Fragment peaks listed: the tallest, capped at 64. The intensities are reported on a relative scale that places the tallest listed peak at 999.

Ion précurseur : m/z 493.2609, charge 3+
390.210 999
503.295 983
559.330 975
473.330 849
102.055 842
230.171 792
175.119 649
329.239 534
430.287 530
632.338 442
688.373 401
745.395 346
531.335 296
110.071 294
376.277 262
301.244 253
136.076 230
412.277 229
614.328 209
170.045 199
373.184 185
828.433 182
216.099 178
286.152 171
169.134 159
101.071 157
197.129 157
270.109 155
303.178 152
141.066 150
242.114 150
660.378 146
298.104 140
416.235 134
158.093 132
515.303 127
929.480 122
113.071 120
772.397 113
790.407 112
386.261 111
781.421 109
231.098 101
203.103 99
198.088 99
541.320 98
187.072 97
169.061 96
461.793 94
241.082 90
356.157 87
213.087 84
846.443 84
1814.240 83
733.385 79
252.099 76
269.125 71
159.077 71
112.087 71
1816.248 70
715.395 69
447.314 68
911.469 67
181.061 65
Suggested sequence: [TMT6plex]-VTEEGTELSQR
Assignment confidence: secure, 99%
Alternatives: nothing close
PTMs: a TMT 6/10/11-plex tag on the N-terminus; Chemical formula: C58[13C]4H105N16[15N]O24; Theoretical neutral mass: 1476.7623 Da; Intensity explained: 73%; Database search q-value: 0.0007; Source protein: A-kinase anchor protein 9 (AKAP9, Q99996); Organism: Homo sapiens; Precursor neutral mass: 1476.761 Da
Explained peaks:
101.071  imm. Q
102.055  imm. E
112.087  imm. R-NH3
141.066  internal GT-H2O
158.093  y1-NH3
159.077  internal GT
169.061  internal EG-H2O
175.119  y1
187.072  internal EG
198.088  internal SQ-H2O
203.103  internal TE-CO
213.087  internal TE-H2O
216.099  internal SQ
230.171  cleaved tag
231.098  internal TE
286.152  y2-NH3
301.244  a1
303.178  y2
329.239  b1
373.184  y3-NH3
390.210  y3
412.277  b2-H2O
430.287  b2
503.295  y4
531.335  a3
541.320  b3-H2O
559.330  b3
614.328  y5-H2O
632.338  y5
660.378  a4
688.373  b4
733.385  y6
745.395  b5
772.397  y7-H2O
790.407  y7
828.433  b6-H2O
846.443  b6

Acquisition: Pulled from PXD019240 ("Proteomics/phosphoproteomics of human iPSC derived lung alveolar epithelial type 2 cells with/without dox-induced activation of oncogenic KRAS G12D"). The biological source of the sample is Homo sapiens. Digestion protease: trypsin. The peptides were measured on Q Exactive HF-X. Charge deconvolution was applied to those fragments whose charge was readable.